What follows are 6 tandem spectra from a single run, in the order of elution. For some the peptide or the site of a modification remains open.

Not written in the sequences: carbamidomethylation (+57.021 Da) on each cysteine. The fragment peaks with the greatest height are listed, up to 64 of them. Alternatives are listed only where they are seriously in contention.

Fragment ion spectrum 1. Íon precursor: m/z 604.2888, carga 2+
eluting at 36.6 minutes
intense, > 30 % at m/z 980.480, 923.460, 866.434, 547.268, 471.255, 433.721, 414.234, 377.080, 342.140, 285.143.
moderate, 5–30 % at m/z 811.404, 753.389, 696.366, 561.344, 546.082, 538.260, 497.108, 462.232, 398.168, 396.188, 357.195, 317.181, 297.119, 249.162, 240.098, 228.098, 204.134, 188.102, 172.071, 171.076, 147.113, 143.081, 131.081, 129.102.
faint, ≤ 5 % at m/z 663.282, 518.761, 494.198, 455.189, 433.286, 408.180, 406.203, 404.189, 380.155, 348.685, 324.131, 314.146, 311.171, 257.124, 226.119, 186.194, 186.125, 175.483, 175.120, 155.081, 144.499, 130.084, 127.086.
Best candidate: GGP(ox)GGP(ox)GPQGPP(ox)GK
Confidence in the match: 75%
Also possible: n/a
Measured neutral mass: 1206.563 Da
Fragment assignments: 147.11 [y1], 204.13 [y2], 317.18 [y3], 414.23 [y4], 471.26 [y5], 696.37 [y7], 348.69 [y7++], 753.39 [y8], 866.43 [y9], 433.72 [y9++], 923.46 [y10], 462.23 [y10++], 980.48 [y11], 547.27 [y12++], 228.10 [b3], 342.14 [b5], 455.19 [b6], 129.10 [y1-H2O], 130.08 [y1-NH3], 186.13 [y2-H2O], 324.13 [b5-H2O], 494.20 [b7-H2O], 314.15 [a5], 127.09 [internal GP-CO], 143.08 [internal GP(ox)-CO], 155.08 [internal GP], 171.08 [internal GP(ox)], 226.12 [internal PQ], 396.19 [internal P(ox)GPQ], 398.17 [internal P(ox)GGP(ox)G]

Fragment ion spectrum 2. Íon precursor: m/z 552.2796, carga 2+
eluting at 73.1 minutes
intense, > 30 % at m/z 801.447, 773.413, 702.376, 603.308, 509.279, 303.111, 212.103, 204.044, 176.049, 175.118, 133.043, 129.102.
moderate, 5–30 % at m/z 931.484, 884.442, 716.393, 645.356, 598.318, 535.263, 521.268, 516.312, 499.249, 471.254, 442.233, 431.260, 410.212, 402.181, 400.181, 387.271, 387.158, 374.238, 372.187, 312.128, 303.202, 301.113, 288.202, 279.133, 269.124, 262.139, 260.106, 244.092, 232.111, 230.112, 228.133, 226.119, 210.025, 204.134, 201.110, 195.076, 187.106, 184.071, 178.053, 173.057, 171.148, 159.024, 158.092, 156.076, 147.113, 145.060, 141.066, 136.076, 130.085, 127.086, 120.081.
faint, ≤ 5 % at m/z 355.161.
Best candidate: (carb)-CVVVGDGAVGK
Confidence in the match: 90%
Also possible: n/a
Measured neutral mass: 1102.545 Da
Stretches of unproven order: G5-D6
Fragment assignments: 147.11 [y1], 204.13 [y2], 303.20 [y3], 374.24 [y4], 431.26 [y5], 603.31 [y7], 702.38 [y8], 801.45 [y9], 204.04 [b1], 303.11 [b2], 402.18 [b3], 129.10 [y1-H2O], 130.09 [y1-NH3], 187.11 [y2-NH3], 176.05 [a1], 228.13 [internal GAV], 244.09 [internal DGA], 301.11 [internal GDGA], 133.04 [C(cam) immonium]

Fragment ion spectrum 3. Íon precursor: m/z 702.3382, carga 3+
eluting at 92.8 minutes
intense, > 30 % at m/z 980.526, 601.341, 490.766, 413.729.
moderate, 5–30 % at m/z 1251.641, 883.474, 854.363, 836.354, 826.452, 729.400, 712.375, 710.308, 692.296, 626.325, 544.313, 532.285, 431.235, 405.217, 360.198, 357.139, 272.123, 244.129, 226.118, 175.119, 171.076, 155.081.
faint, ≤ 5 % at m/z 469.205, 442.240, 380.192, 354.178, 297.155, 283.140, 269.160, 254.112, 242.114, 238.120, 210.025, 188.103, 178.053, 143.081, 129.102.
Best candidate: GSP(ox)GADGPAGAP(ox)GTPGPQGIAGQR
Confidence in the match: 20%
Also possible: GSPGADGP(ox)AGAP(ox)GTPGPQGIAGQR, probability 5%
The doubt is over which residue is modified.
Measured neutral mass: 2103.993 Da
Fragment assignments under the best match: 175.12 [y1], 360.20 [y3], 431.24 [y4], 601.34 [y6], 729.40 [y7], 826.45 [y8], 413.73 [y8++], 883.47 [y9], 442.24 [y9++], 980.53 [y10], 490.77 [y10++], 1251.64 [y13], 626.33 [y13++], 854.36 [b11], 712.38 [y7-NH3], 405.22 [y8-NH3++], 532.29 [y11-H2O++], 836.35 [b11-H2O], 143.08 [internal P(ox)G-CO], 155.08 [internal GP], 171.08 [internal P(ox)G], 226.12 [internal PQ], 242.11 [internal P(ox)GA], 254.11 [internal P(ox)GT-H2O], 272.12 [internal P(ox)GT], 283.14 [internal GPQ], 297.16 [internal PAGA], 357.14 [internal P(ox)GAD], 380.19 [internal PGPQ]

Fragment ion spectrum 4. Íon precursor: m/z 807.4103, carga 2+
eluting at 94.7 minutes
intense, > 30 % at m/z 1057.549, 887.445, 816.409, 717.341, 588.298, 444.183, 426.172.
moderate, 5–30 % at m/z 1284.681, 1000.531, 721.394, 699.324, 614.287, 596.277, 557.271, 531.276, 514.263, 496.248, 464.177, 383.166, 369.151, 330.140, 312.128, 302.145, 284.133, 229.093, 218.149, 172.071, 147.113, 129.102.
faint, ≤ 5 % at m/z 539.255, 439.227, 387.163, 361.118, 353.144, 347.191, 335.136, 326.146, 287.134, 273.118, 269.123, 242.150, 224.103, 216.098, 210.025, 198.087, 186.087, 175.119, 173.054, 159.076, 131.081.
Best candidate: (carb)-GAGTGGLGLAVEGPSEAK
Confidence in the match: 85%
Also possible: n/a
Taxon: Homo sapiens
Measured neutral mass: 1612.806 Da
Stretches of unproven order: G1-A2, P14-S15
Fragment assignments: 147.11 [y1], 218.15 [y2], 347.19 [y3], 531.28 [y5], 588.30 [y6], 717.34 [y7], 816.41 [y8], 887.45 [y9], 1000.53 [y10], 1057.55 [y11], 1284.68 [y14], 172.07 [b2], 229.09 [b3], 330.14 [b4], 387.16 [b5], 444.18 [b6], 557.27 [b7], 614.29 [b8], 129.10 [y1-H2O], 699.32 [y7-H2O], 312.13 [b4-H2O], 369.15 [b5-H2O], 426.17 [b6-H2O], 539.26 [b7-H2O], 596.28 [b8-H2O], 302.15 [a4], 131.08 [internal GT-CO], 159.08 [internal GT], 198.09 [internal GTG-H2O], 216.10 [internal GTG], 242.15 [internal GLA], 273.12 [internal GTGG], 287.13 [internal AGTG]

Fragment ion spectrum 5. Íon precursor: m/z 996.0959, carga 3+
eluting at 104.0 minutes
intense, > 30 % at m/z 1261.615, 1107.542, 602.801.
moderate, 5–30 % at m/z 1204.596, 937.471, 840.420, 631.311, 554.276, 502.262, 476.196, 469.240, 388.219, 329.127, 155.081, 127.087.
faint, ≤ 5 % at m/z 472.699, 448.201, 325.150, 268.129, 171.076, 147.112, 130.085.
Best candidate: CPAFPNSCTCTQDSVGPP(ox)GPP(ox)GPAGGP(ox)GAK
Confidence in the match: 35%
Also possible: n/a
Measured neutral mass: 2985.266 Da
Fragment assignments: 147.11 [y1], 388.22 [y4], 502.26 [y6], 840.42 [y10], 937.47 [y11], 469.24 [y11++], 1107.54 [y13], 554.28 [y13++], 1204.60 [y14], 602.80 [y14++], 1261.62 [y15], 631.31 [y15++], 329.13 [b3], 476.20 [b4], 130.09 [y1-NH3], 448.20 [a4], 127.09 [internal GP-CO], 155.08 [internal GP], 171.08 [internal P(ox)G], 268.13 [internal GPP(ox)], 325.15 [internal GPP(ox)G]

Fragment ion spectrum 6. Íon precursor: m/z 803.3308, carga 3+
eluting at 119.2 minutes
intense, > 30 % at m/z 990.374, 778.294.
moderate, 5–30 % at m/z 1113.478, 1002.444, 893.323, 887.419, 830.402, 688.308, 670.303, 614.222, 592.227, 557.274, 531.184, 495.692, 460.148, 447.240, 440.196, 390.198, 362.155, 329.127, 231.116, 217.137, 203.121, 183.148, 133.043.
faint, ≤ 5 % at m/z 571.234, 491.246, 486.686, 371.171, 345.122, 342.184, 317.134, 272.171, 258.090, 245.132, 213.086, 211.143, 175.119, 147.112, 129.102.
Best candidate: VSCPIMPCSN(deam)ATVPDGECCPR
Confidence in the match: 90%
Also possible: n/a
Taxon: Homo sapiens
Measured neutral mass: 2406.971 Da
Stretches of unproven order: V1-I5, P7-V13, G16-E17
Fragment assignments: 175.12 [y1], 272.17 [y2], 592.23 [y4], 778.29 [y6], 893.32 [y7], 990.37 [y8], 495.69 [y8++], 557.27 [b5], 688.31 [b6], 486.69 [y8-H2O++], 329.13 [b3-H2O], 670.30 [b6-H2O], 183.15 [internal PI-CO], 211.14 [internal PI], 213.09 [internal PD], 217.14 [internal IM-CO], 245.13 [internal IM], 258.09 [internal CP], 342.18 [internal PIM], 345.12 [internal SCP], 371.17 [internal CPI], 460.15 [internal PCSN(deam)], 531.18 [internal PCSN(deam)A], 133.04 [C(cam) immonium]

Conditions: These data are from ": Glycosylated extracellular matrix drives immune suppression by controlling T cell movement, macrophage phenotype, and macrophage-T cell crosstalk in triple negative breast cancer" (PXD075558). Sample origin: Homo sapiens. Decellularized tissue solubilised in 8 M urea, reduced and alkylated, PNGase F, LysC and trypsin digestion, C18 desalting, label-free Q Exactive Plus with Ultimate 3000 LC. The digesting enzyme was trypsin.